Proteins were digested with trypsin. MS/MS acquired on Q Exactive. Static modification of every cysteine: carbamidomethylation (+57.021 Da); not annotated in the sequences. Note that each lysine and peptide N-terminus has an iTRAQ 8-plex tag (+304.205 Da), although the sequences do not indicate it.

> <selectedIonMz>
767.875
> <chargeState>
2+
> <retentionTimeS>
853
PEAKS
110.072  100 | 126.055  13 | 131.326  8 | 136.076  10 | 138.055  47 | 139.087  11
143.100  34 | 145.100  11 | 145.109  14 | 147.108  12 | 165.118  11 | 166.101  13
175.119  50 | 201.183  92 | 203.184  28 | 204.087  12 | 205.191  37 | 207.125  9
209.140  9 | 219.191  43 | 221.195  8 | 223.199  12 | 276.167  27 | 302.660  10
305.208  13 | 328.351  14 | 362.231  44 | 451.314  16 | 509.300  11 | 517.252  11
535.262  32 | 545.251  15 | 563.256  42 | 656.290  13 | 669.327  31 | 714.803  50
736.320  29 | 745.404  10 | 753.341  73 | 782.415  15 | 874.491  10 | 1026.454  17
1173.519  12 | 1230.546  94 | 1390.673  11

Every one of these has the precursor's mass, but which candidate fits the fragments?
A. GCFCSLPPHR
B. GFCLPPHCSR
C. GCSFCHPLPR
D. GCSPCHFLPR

GFCLPPHCSR, candidate B. The b and y ions that match come to 4 for A, 9 for B, 3 for C and 3 for D.

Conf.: probable
Peak identities:
y(1)	175.119
y(5)	656.290
y(6)	753.341
y(8)	1026.454
y(9)	1173.519
b(1)	362.231
b(2)	509.300
b(3)	669.327
b(4)	782.415
y(6)-NH3	736.320
imm(H)	110.072
tag ion	305.208